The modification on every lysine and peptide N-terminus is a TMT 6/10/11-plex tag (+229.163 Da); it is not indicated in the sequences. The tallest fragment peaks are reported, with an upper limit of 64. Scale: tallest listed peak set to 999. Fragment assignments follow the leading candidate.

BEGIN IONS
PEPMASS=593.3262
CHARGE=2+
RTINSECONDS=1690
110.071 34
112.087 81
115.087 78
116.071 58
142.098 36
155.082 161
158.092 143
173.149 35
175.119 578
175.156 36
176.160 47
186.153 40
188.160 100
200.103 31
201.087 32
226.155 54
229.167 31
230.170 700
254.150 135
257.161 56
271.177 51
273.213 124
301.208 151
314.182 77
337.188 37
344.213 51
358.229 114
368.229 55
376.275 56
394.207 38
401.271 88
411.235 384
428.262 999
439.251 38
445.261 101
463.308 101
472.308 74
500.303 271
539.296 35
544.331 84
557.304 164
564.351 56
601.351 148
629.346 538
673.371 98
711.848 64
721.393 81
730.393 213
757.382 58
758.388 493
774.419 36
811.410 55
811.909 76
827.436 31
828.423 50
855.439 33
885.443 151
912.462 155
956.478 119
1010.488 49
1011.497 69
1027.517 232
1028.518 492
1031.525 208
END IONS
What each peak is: 175.119 (y1 +R); 428.262 (y4 +PGV); 557.304 (y5 +E); 757.382 (y7 +AE); 828.423 (y8 +A); 885.443 (y9 +G); 301.208 (b1 +A); 358.229 (b2 +G); 500.303 (b4 +AA); 629.346 (b5 +E); 758.388 (b6 +E); 855.439 (b7 +P); 912.462 (b8 +G); 158.092 (y1-NH3); 257.161 (y2-NH3); 314.182 (y3-NH3); 411.235 (y4-NH3); 539.296 (y5-H2O); 273.213 (a1); 401.271 (a3); 472.308 (a4); 601.351 (a5); 730.393 (a6); 155.082 (internal PG); 200.103 (internal GAA); 201.087 (internal AE); 254.150 (internal PGV); 112.087 (imm. R-NH3); 230.170 (tag ion)
Putative peptide: AGAAEEPGVR
Confidence: confident
Calculated monoisotopic mass: 1184.6352 Da
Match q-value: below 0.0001
Source protein: Phospholipid transfer protein C2CD2L (C2CD2L, O14523)
Residues: 77-86
Taxon: Homo sapiens
Observed mass: 1184.638 Da
Looks chimeric with: NTVETEREESK/3 at m/z 593.99, with 376.275 (y1); 445.261 (b2); 463.308 (y2); 544.331 (b3); 673.371 (b4); 721.393 (y4); 774.419 (b5)

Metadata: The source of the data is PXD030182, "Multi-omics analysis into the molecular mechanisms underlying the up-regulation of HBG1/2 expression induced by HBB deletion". The sample derives from Homo sapiens. The sample: strain: HUDEP2; material: cells; mixed conditions: wild type and HBB knockout. Peptides were produced with trypsin as the protease. Which instrument and fragmentation? LTQ Orbitrap and HCD.